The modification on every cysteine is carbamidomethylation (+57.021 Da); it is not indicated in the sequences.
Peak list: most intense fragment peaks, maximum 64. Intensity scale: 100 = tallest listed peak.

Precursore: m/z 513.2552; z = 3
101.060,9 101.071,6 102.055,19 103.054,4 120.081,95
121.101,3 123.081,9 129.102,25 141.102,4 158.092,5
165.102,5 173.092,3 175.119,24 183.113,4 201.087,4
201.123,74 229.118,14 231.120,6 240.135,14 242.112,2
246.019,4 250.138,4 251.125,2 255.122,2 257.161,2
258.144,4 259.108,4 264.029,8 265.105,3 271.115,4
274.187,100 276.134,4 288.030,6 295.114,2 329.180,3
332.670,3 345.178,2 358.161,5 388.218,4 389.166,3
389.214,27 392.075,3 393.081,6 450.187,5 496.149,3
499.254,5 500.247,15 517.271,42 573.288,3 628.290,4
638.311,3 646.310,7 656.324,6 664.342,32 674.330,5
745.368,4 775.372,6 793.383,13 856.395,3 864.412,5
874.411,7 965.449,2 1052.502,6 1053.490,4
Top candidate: DLEKSTAEFQDVR
Confidence: 99%
Close rivals: n/a
PTMs: none; Formula: C65H104N18O25; Calculated monoisotopic mass: 1536.7420 Da; Matched intensity: 80%; Stretches of unproven order: D1-L2
Peak identities: [(175.119, "y1+"), (274.187, "y2+"), (389.214, "y3+"), (517.271, "y4+"), (664.342, "y5+"), (332.670, "y5++"), (793.383, "y6+"), (864.412, "y7+"), (1052.502, "y9+"), (229.118, "b2+"), (358.161, "b3+"), (573.288, "b5+"), (674.330, "b6+"), (745.368, "b7+"), (874.411, "b8+"), (158.092, "y1-NH3+"), (257.161, "y2-NH3+"), (500.247, "y4-NH3+"), (250.138, "y4-H2O++"), (775.372, "y6-H2O+"), (646.310, "y11-H2O++"), (656.324, "b6-H2O+"), (856.395, "b8-H2O+"), (201.123, "a2+"), (173.092, "internal-TA"), (201.087, "internal-AE"), (240.135, "internal-EK-H2O"), (258.144, "internal-EK"), (276.134, "internal-FQ"), (345.178, "internal-EKS"), (388.218, "internal-KSTA"), (389.166, "internal-STAE"), (101.071, "imm. Q"), (102.055, "imm. E"), (120.081, "imm. F")]

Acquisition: Origin (species): Homo sapiens. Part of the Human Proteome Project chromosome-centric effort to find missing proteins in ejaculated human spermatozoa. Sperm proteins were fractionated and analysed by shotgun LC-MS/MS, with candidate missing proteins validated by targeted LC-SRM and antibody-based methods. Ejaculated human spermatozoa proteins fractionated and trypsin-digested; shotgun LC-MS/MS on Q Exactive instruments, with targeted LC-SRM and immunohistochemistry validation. Sample details: material: ejaculated spermatozoa. The enzyme used for digestion was trypsin. Fragmentation method: HCD.